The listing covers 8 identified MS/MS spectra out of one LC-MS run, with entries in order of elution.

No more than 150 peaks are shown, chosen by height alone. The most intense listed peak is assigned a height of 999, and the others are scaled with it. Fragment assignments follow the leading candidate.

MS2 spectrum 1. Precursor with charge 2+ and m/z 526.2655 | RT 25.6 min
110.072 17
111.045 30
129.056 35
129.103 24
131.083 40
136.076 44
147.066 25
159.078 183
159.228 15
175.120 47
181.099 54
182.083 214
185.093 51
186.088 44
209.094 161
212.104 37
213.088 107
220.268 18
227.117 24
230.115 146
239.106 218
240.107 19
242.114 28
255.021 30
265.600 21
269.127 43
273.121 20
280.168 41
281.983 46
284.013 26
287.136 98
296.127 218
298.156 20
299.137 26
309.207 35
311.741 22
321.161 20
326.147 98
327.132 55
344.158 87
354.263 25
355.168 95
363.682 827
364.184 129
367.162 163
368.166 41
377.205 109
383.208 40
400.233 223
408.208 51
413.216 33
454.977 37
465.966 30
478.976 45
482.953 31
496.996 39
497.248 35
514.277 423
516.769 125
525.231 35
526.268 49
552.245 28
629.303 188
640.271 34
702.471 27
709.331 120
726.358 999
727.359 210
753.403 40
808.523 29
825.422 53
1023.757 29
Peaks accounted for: 175.120 y1, 400.233 y3, 514.277 y4, 629.303 y5, 726.358 y6, 363.682 y6^2+, 825.422 y7, 413.216 y7^2+, 383.208 y3-NH3, 497.248 y4-NH3, 709.331 y6-NH3, 355.168 y6-NH3^2+, 209.094 b2-H2O, 526.268 precursor^2+, 185.093 int PD-CO, 212.104 int NP, 213.088 int PD, 327.132 int PDN, 552.245 int PDNPQ, 364.184 y6^2+ isotope, 727.359 y6 isotope
Match: Q[+0.9840]PVPDNPQR
Estimated probability: 99%
Intensity explained: 57%; Bonds covered: 6 of 8; Precursor neutral mass: 1050.516 Da

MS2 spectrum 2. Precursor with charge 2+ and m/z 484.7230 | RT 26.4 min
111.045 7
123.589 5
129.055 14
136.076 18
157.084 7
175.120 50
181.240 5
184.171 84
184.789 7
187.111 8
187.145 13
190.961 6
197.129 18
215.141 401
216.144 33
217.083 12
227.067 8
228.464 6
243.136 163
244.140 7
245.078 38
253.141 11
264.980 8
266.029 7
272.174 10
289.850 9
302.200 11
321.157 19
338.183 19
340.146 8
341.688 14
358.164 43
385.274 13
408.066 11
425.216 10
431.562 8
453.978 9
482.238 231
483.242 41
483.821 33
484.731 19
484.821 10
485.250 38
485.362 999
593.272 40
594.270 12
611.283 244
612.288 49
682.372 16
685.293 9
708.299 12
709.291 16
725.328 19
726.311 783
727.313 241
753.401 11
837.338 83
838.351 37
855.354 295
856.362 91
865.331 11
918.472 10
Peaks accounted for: 175.120 y1, 338.183 y2, 425.216 y3, 482.238 y4, 611.283 y5, 726.311 y6, 855.354 y7, 243.136 b2, 358.164 b3, 321.157 y2-NH3, 593.272 y5-H2O, 708.299 y6-H2O, 709.291 y6-NH3, 837.338 y7-H2O, 215.141 a2, 217.083 int ED-CO, 227.067 int ED-H2O, 245.078 int ED, 136.076 immonium Y, 216.144 a2 isotope, 244.140 b2 isotope, 483.242 y4 isotope, 612.288 y5 isotope, 727.313 y6 isotope, 856.362 y7 isotope
Match: LEDQ[+0.9840]GSYR
Estimated probability: 99%
Intensity explained: 66%; Bonds covered: 7 of 7; Precursor neutral mass: 967.431 Da

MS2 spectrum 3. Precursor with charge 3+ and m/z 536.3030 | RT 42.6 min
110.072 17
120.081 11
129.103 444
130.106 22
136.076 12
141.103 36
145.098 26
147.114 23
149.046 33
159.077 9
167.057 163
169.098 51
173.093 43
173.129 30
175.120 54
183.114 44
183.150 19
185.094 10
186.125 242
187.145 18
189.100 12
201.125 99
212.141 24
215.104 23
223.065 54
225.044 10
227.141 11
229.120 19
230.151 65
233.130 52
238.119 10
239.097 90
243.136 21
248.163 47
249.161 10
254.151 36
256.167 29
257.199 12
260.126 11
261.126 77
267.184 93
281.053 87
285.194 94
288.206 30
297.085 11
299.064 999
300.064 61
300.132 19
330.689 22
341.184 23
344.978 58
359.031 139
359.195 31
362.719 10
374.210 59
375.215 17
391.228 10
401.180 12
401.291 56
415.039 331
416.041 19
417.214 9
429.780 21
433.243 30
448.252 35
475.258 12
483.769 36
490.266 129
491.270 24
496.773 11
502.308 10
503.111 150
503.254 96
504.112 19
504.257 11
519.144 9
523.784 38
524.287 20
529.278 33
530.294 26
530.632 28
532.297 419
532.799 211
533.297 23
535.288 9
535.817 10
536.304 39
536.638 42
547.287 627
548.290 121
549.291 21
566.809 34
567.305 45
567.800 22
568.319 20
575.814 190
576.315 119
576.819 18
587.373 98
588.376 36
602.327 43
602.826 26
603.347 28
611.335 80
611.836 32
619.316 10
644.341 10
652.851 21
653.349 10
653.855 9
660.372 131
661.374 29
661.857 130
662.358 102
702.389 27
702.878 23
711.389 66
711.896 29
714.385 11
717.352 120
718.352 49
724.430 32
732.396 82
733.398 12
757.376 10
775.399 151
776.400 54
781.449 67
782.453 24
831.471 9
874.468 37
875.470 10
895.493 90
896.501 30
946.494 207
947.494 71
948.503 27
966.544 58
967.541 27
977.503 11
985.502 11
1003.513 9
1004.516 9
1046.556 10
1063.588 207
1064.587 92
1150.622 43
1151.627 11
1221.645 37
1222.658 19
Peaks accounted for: 175.120 y1, 288.206 y2, 401.291 y3, 587.373 y4, 724.430 y5, 362.719 y5^2+, 781.449 y6, 391.228 y6^2+, 895.493 y7, 448.252 y7^2+, 966.544 y8, 483.769 y8^2+, 1063.588 y9, 532.297 y9^2+, 1150.622 y10, 575.814 y10^2+, 1221.645 y11, 611.335 y11^2+, 661.857 y12^2+, 711.389 y13^2+, 186.125 b2, 285.194 b3, 475.258 y8-NH3^2+, 1046.556 y9-NH3, 523.784 y9-NH3^2+, 566.809 y10-H2O^2+, 567.305 y10-NH3^2+, 602.327 y11-H2O^2+, 652.851 y12-H2O^2+, 702.389 y13-H2O^2+, 702.878 y13-NH3^2+, 169.098 b2-NH3, 267.184 b3-H2O, 1003.513 b11-NH3, 257.199 a3, 530.294 precursor-H2O^3+, 536.304 precursor^3+, 260.126 int TAS, 359.195 int VTAS, 110.072 immonium H, 524.287 y9-NH3^2+ isotope, 530.632 precursor-H2O^3+ isotope, 532.799 y9^2+ isotope, 533.297 y9^2+ 2nd isotope, 536.638 precursor^3+ isotope, 576.315 y10^2+ isotope, 576.819 y10^2+ 2nd isotope, 588.376 y4 isotope, 602.826 y11-H2O^2+ isotope, 611.836 y11^2+ isotope, 653.349 y12-H2O^2+ isotope, 653.855 y12-H2O^2+ 2nd isotope, 662.358 y12^2+ isotope, 711.896 y13^2+ isotope, 782.453 y6 isotope, 896.501 y7 isotope, 967.541 y8 isotope, 1004.516 b11-NH3 isotope, 1064.587 y9 isotope, 1151.627 y10 isotope, 1222.658 y11 isotope
Match: GKVTASPANGHWLLR
Estimated probability: 99%
Intensity explained: 37%; Bonds covered: 13 of 14; Precursor neutral mass: 1605.887 Da

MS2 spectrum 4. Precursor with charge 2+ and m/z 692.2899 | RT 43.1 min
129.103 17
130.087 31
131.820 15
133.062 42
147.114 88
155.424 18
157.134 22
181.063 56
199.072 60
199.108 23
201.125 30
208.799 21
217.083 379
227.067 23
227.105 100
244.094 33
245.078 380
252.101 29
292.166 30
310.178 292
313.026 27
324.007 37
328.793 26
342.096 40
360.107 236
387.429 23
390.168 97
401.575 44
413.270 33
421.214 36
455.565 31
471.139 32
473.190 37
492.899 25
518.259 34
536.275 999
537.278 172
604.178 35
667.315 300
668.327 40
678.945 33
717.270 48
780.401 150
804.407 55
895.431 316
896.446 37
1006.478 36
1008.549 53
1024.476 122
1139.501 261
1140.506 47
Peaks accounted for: 147.114 y1, 310.178 y2, 536.275 y4, 667.315 y5, 780.401 y6, 895.431 y7, 1024.476 y8, 1139.501 y9, 245.078 b2, 360.107 b3, 604.178 b5, 717.270 b6, 129.103 y1-H2O, 130.087 y1-NH3, 292.166 y2-H2O, 421.214 y3-H2O, 227.067 b2-H2O, 342.096 b3-H2O, 471.139 b4-H2O, 217.083 a2, 199.108 int PE-CO, 227.105 int PE, 390.168 int PEY, 473.190 int DEDL, 537.278 y4 isotope, 1140.506 y9 isotope
Match: DQ[+0.9840]DEDLMPEYK
Estimated probability: 99%
Intensity explained: 83%; Bonds covered: 8 of 10; Precursor neutral mass: 1382.565 Da

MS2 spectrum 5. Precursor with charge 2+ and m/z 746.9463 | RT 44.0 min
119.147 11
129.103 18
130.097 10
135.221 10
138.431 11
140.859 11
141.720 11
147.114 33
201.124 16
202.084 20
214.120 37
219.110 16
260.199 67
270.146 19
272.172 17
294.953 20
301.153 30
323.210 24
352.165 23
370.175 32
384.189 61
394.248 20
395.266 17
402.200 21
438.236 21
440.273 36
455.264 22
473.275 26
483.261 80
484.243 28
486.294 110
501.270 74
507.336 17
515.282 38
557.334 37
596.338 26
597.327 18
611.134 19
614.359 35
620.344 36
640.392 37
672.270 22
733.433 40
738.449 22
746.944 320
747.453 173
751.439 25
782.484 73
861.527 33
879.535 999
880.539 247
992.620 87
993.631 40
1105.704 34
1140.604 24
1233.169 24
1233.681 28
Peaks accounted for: 147.114 y1, 260.199 y2, 486.294 y4, 557.334 y5, 782.484 y7, 879.535 y8, 440.273 y8^2+, 992.620 y9, 1105.704 y10, 640.392 y12^2+, 214.120 b2, 301.153 b3, 501.270 b5, 614.359 b6, 129.103 y1-H2O, 861.527 y8-H2O, 370.175 b4-H2O, 483.261 b5-H2O, 484.243 b5-NH3, 596.338 b6-H2O, 597.327 b6-NH3, 473.275 a5, 746.944 precursor^2+, 201.124 int SL, 202.084 int NS, 323.210 int PPK, 394.248 int PPKA, 402.200 int NSSL, 620.344 int PPKAPE, 880.539 y8 isotope, 993.631 y9 isotope
Match: VNSSLLPPKAPELK
Estimated probability: 99%
Intensity explained: 79%; Bonds covered: 10 of 13; Precursor neutral mass: 1491.878 Da

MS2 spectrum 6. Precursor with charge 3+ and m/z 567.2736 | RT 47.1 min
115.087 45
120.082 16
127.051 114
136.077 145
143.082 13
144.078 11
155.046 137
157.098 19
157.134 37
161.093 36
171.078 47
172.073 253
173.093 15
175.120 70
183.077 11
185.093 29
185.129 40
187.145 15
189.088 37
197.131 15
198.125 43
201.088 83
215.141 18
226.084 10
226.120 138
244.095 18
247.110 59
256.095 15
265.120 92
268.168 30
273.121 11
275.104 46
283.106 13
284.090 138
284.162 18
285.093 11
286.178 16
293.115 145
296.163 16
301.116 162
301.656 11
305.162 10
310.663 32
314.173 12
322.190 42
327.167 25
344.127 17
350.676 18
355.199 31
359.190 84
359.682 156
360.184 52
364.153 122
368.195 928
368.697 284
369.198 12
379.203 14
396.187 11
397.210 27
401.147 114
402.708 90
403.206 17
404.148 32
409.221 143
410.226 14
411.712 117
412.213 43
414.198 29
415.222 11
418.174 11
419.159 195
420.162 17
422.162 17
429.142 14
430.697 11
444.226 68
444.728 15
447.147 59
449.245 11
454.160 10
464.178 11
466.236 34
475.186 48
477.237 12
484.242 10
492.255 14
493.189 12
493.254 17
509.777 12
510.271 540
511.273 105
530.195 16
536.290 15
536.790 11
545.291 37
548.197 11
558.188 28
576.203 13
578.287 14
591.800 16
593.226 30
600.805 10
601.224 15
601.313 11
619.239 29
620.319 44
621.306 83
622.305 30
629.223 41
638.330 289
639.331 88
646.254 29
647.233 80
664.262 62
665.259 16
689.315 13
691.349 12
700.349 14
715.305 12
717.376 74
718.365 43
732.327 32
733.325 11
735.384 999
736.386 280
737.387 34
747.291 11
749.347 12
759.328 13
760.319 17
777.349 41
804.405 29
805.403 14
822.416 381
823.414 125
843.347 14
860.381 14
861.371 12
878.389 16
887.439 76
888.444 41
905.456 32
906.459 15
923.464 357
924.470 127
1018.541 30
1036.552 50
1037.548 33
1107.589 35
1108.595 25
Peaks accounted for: 175.120 y1, 322.190 y2, 409.221 y3, 510.271 y4, 638.330 y5, 735.384 y6, 368.195 y6^2+, 822.416 y7, 411.712 y7^2+, 923.464 y8, 1036.552 y9, 1107.589 y10, 700.349 y12^2+, 172.073 b2, 301.116 b3, 464.178 b4, 593.226 b5, 664.262 b6, 777.349 b7, 878.389 b8, 305.162 y2-NH3, 492.255 y4-H2O, 620.319 y5-H2O, 621.306 y5-NH3, 310.663 y5-H2O^2+, 717.376 y6-H2O, 359.190 y6-H2O^2+, 359.682 y6-NH3^2+, 804.405 y7-H2O, 402.708 y7-H2O^2+, 905.456 y8-H2O, 1018.541 y9-H2O, 509.777 y9-H2O^2+, 545.291 y10-H2O^2+, 691.349 y12-H2O^2+, 155.046 b2-NH3, 283.106 b3-H2O, 284.090 b3-NH3, 576.203 b5-NH3, 646.254 b6-H2O, 647.233 b6-NH3, 760.319 b7-NH3, 860.381 b8-H2O, 861.371 b8-NH3, 144.078 a2, 273.121 a3, 749.347 a7, 157.098 int SP-CO, 157.134 int AL-CO, 161.093 int TS-CO, 171.078 int TS-H2O, 173.093 int EA-CO, 183.077 int EA-H2O, 185.093 int SP, 185.129 int AL, 187.145 int LT-CO, 189.088 int TS, 197.131 int LT-H2O, 198.125 int PQ-CO, 201.088 int EA, 215.141 int LT, 226.084 int NE-H2O, 226.120 int PQ, 244.095 int NE, 265.120 int EY-CO, 268.168 int ALT-H2O, 275.104 int EY-H2O, 286.178 int ALT, 293.115 int EY, 296.163 int EAL-H2O, 314.173 int EAL, 327.167 int PQT, 364.153 int YEA, 404.148 int EYE-H2O, 414.198 int TSPQ, 415.222 int EALT, 422.162 int EYE, 477.237 int YEAL, 120.082 immonium F, 136.077 immonium Y, 285.093 b3-NH3 isotope, 360.184 y6-NH3^2+ isotope, 368.697 y6^2+ isotope, 369.198 y6^2+ 2nd isotope, 403.206 y7-H2O^2+ isotope, 410.226 y3 isotope, 412.213 y7^2+ isotope, 511.273 y4 isotope, 622.305 y5-NH3 isotope, 639.331 y5 isotope, 665.259 b6 isotope, 736.386 y6 isotope, 737.387 y6 2nd isotope, 805.403 y7-H2O isotope, 823.414 y7 isotope, 906.459 y8-H2O isotope, 924.470 y8 isotope, 1037.548 y9 isotope, 1108.595 y10 isotope
Match: GNEYEALTSPQTSFR
Estimated probability: 99%
Intensity explained: 85%; Bonds covered: 13 of 14; Precursor neutral mass: 1698.799 Da

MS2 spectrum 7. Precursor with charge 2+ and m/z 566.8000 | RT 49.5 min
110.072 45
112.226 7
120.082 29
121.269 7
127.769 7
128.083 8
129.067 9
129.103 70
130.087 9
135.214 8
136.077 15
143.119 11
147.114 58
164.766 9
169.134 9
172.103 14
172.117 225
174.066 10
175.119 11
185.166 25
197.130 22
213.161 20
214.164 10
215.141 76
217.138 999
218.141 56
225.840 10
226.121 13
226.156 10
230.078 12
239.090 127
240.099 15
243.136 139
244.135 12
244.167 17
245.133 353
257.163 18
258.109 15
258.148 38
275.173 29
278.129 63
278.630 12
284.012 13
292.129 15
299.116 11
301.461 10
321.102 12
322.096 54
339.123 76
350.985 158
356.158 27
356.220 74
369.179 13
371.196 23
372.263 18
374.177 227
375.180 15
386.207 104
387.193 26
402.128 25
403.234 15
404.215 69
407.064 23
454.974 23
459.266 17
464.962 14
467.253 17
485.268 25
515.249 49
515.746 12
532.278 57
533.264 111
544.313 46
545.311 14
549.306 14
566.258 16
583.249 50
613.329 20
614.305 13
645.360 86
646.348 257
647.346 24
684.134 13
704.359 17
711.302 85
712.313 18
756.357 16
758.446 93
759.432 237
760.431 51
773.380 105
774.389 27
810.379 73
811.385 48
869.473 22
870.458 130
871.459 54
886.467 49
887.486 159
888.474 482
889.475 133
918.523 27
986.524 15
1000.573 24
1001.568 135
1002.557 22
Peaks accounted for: 147.114 y1, 275.173 y2, 404.215 y3, 533.264 y4, 646.348 y5, 759.432 y6, 888.474 y7, 1001.568 y8, 245.133 b2, 374.177 b3, 129.103 y1-H2O, 130.087 y1-NH3, 257.163 y2-H2O, 258.148 y2-NH3, 386.207 y3-H2O, 387.193 y3-NH3, 515.249 y4-H2O, 870.458 y7-H2O, 217.138 a2, 215.141 int LE-CO, 243.136 int LE, 258.109 int Q[+0.9840]Q, 356.220 int LEI, 485.268 int EILE, 218.141 a2 isotope, 375.180 b3 isotope, 647.346 y5 isotope, 760.431 y6 isotope, 871.459 y7-H2O isotope, 889.475 y7 isotope
Match: MLEILEQ[+0.9840]QK
Estimated probability: 90%
Intensity explained: 62%; Bonds covered: 8 of 8; Precursor neutral mass: 1131.585 Da

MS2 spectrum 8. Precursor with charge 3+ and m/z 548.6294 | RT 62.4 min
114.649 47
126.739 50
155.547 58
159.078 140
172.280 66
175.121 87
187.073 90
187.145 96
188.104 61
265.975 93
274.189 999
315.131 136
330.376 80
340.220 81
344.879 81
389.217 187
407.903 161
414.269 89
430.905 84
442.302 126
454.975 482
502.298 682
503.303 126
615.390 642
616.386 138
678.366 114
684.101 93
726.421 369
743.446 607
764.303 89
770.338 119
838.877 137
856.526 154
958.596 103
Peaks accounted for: 175.121 y1, 274.189 y2, 389.217 y3, 502.298 y4, 615.390 y5, 743.446 y6, 856.526 y7, 187.073 b2, 315.131 b3, 726.421 y6-NH3, 770.338 b8-H2O, 159.078 a2, 503.303 y4 isotope
Match: DAQEGSVTLQILDVR
Estimated probability: 99%
Intensity explained: 65%; Bonds covered: 9 of 14; Precursor neutral mass: 1642.866 Da

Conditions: The sample was taken from Homo sapiens. The proteins underwent trypsin digestion. Spectra were acquired by HCD fragmentation.